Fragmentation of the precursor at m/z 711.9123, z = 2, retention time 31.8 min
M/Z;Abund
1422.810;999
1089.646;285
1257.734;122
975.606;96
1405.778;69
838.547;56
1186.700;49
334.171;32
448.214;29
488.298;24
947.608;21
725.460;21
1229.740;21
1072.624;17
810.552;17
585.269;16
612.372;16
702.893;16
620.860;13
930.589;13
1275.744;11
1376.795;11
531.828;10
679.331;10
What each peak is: 1422.810 p+, 1089.646 b9+, 1257.734 b11+, 975.606 b8+, 838.547 b7+, 1186.700 b10+, 334.171 y3+, 448.214 y4+, 488.298 b8++, 947.608 a8+, 725.460 b6+, 1229.740 a11+, 1072.624 b9-NH3+, 810.552 a7+, 585.269 y5+, 612.372 b5+, 702.893 p-H2O++, 620.860 b11-NH3++
Candidate peptides:
#1 KVRVELLHNPAF | near certain, 99%
Modifications: none
Monoisotopic mass: 1421.8143 Da
Matched intensity: 94%
Bond coverage: 7 of 11
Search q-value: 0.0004
Protein: Complement C3 (C3, P01024)
Location: 861-872
Organism: Homo sapiens

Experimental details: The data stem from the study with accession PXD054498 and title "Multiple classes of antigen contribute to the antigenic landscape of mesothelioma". Sample species: Homo sapiens. Conditions of this sample: material: pleural effusion cells; clinical group: epithelioid malignant pleural mesothelioma; extract: HLA class I peptides (W6/32 immunoprecipitation). The peptides went into the measurement without being digested by a protease. Instrument for these spectra: Bruker Daltonics timsTOF series.